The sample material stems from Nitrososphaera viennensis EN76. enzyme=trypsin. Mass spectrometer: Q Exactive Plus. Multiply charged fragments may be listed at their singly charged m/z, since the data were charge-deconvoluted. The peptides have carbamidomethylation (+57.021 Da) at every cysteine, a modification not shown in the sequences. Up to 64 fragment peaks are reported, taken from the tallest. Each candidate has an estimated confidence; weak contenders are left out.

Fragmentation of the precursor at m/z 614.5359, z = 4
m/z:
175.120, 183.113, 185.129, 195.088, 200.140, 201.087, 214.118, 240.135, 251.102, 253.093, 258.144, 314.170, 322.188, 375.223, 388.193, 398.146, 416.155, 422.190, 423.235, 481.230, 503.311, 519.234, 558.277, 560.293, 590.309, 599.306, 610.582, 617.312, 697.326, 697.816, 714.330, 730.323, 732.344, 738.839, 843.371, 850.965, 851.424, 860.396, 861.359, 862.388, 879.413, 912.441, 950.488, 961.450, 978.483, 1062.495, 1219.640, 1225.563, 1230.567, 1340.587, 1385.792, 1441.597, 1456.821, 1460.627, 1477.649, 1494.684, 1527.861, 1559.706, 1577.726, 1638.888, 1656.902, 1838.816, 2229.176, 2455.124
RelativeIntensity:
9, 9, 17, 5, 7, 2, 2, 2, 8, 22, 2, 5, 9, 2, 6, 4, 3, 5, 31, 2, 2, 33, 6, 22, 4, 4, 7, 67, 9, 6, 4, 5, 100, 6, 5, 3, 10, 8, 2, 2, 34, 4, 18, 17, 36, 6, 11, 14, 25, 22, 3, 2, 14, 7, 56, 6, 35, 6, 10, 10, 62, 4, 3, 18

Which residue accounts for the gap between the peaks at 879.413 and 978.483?
Observed 99.070, residue mass 99.068, matched to valine (V).

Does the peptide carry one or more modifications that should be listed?
No modification to report.

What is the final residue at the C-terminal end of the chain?
Arginine, i.e. R.

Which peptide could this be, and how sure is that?
RGSSMVNFVHDYTTQDGHTFR - almost certain

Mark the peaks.
175.120 → y1+
195.088 → internal GH
214.118 → internal VN
253.093 → internal HD
322.188 → y2+
388.193 → b4+
416.155 → internal HDY
422.190 → y7-NH3++
423.235 → y3+
481.230 → y8++
519.234 → b5+
558.277 → b10++
560.293 → y4+
599.306 → y5-H2O+
617.312 → y5+
697.326 → b12++
714.330 → b7-H2O+
730.323 → y12-H2O++
732.344 → b7+
738.839 → b13-H2O++
843.371 → y7-NH3+
851.424 → a8+
860.396 → y7+
862.388 → b15++
879.413 → b8+
950.488 → a9+
961.450 → y8+
978.483 → b9+
1062.495 → y9+
1225.563 → y10+
1230.567 → b11+
1340.587 → y11+
1460.627 → y12-NH3+
1477.649 → y12+
1494.684 → b13+
1559.706 → y13-NH3+
1577.726 → b14-H2O+
1838.816 → b16+
2455.124 → parent+

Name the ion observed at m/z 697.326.
It is b12++ at m/z 697.326: the first 12 residues (RGSSMVNFVHDY), charge 2+.